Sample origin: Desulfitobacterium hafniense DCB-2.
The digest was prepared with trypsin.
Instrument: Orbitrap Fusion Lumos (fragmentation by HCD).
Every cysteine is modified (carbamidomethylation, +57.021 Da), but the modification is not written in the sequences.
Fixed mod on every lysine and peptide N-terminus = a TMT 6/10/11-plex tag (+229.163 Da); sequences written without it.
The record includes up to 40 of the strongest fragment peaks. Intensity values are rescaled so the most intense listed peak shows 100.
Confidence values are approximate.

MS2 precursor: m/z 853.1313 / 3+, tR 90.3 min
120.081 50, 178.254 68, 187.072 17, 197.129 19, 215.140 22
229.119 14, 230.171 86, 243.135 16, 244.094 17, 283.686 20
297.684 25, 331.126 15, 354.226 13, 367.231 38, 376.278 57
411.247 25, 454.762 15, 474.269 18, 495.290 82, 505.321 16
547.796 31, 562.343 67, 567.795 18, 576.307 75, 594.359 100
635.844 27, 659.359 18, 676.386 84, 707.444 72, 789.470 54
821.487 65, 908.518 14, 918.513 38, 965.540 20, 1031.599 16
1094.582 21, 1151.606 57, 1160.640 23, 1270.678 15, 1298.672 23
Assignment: HQVINSGEGFVELEINGEK, high, 99%
Formula: C107[13C]8H183N27[15N]2O36
Calculated mass: 2556.3590 Da
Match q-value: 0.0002
Protein match: Nuclease SbcCD subunit D (sbcD, B8FW37)
Position in protein: 121-139
Taxon: Desulfitobacterium hafniense
Precursor neutral mass: 2556.372 Da
Residues the ladder does not order: none
Labelled peaks:
ion	m/z
y1	376.278
y2	505.321
y3	562.343
y4	676.386
y5	789.470
y6	918.513
y7	1031.599
y8	1160.640
b1	367.231
b2	495.290
b3	594.359
b3++	297.684
b4	707.444
b4++	354.226
b5	821.487
b5++	411.247
b6	908.518
b6++	454.762
b7	965.540
b8	1094.582
b8++	547.796
b9	1151.606
b9++	576.307
b10	1298.672
y4-NH3	659.359
b7-H2O++	474.269
b9-NH3++	567.795
a10	1270.678
internal GE	187.072
internal EL-CO	215.140
internal VE	229.119
internal EL	243.135
internal GEG	244.094
internal SGEG	331.126
F immonium	120.081
cleaved tag	230.171